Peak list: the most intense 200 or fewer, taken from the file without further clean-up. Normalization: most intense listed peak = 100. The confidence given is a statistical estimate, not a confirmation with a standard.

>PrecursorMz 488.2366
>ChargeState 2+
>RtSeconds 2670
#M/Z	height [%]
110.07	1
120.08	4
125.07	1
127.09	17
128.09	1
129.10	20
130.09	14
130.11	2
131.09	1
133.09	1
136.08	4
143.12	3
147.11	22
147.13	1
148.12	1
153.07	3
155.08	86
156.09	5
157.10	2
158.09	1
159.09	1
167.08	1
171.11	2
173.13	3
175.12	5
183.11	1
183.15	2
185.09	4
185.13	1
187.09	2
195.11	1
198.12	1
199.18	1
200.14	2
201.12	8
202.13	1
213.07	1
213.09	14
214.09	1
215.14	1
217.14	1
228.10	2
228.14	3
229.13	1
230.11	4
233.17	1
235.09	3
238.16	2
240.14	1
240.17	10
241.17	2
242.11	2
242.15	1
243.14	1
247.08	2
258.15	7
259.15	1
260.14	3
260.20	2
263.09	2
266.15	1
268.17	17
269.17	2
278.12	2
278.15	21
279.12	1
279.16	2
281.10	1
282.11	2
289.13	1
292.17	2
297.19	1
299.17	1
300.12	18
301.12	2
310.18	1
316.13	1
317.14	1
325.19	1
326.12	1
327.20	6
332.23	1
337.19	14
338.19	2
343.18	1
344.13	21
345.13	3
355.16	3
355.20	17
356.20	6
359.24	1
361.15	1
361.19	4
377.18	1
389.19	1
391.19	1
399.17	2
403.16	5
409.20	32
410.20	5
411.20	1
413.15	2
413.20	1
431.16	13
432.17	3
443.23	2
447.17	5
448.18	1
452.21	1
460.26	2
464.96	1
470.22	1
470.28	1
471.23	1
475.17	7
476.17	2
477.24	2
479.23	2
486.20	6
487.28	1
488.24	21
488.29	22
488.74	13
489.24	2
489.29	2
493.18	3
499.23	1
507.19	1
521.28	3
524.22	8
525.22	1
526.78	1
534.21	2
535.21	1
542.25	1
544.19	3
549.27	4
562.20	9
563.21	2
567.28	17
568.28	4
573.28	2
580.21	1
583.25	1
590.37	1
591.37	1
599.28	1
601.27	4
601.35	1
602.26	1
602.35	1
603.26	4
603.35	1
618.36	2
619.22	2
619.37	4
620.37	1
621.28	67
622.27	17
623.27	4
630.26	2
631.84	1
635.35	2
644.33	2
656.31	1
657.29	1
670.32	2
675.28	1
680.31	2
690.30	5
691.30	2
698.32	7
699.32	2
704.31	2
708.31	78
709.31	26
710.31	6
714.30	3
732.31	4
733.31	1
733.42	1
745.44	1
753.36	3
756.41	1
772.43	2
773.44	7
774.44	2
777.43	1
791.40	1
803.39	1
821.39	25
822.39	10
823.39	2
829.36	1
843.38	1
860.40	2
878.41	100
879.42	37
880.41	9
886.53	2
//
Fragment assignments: 147.11 -> y1; 278.15 -> y2; 409.20 -> y3; 524.22 -> y4; 621.28 -> y5; 708.31 -> y6; 821.39 -> y7; 411.20 -> y7(2+); 878.41 -> y8; 155.08 -> b2; 268.17 -> b3; 355.20 -> b4; 567.28 -> b6; 698.32 -> b7; 829.36 -> b8; 129.10 -> y1-H2O; 130.09 -> y1-NH3; 260.14 -> y2-H2O; 507.19 -> y4-NH3; 603.26 -> y5-H2O; 690.30 -> y6-H2O; 803.39 -> y7-H2O; 860.40 -> y8-H2O; 337.19 -> b4-H2O; 549.27 -> b6-H2O; 680.31 -> b7-H2O; 127.09 -> a2; 240.17 -> a3; 327.20 -> a4; 670.32 -> a7; 479.23 -> p-H2O(2+); 488.24 -> p(2+); 143.12 -> internal GI-CO; 157.10 -> internal SP-CO; 167.08 -> internal SP-H2O; 171.11 -> internal GI; 173.13 -> internal IS-CO; 183.11 -> internal IS-H2O; 185.09 -> internal SP; 201.12 -> internal IS; 213.09 -> internal PD; 235.09 -> internal MM-CO; 240.14 -> internal GIS-H2O; 247.08 -> internal DM; 258.15 -> internal GIS; 263.09 -> internal MM; 282.11 -> internal SPD-H2O; 300.12 -> internal SPD; 344.13 -> internal PDM; 431.16 -> internal SPDM; 475.17 -> internal PDMM; 128.09 -> a2 13C; 130.11 -> y1-H2O 13C; 131.09 -> y1-NH3 13C; 148.12 -> y1 13C; 156.09 -> b2 13C; 202.13 -> internal IS 13C; 214.09 -> internal PD 13C; 241.17 -> a3 13C; 259.15 -> internal GIS 13C; 269.17 -> b3 13C; 279.16 -> y2 13C; 301.12 -> internal SPD 13C; 338.19 -> b4-H2O 13C; 345.13 -> internal PDM 13C; 356.20 -> b4 13C; 410.20 -> y3 13C; 432.17 -> internal SPDM 13C; 476.17 -> internal PDMM 13C; 488.74 -> p(2+) 13C; 489.24 -> p(2+) 13C2; 568.28 -> b6 13C; 622.27 -> y5 13C; 691.30 -> y6-H2O 13C; 699.32 -> b7 13C; 709.31 -> y6 13C; 710.31 -> y6 13C2; 822.39 -> y7 13C; 823.39 -> y7 13C2; 879.42 -> y8 13C; 880.41 -> y8 13C2
Peptide call: PGISPDMMK
Probability correct: 99%
Other contenders: -
Modified residues: none | Molecular formula: C41H70N10O13S2 | Theoretical neutral mass: 974.4565 Da | Share of listed intensity explained: 80% | Protein: Kelch-like protein 10 (KLHL10, Q6JEL2) | Organism: Homo sapiens | Neutral mass: 974.459 Da

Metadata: Sample organism: Homo sapiens. Peptide fragmentation: HCD.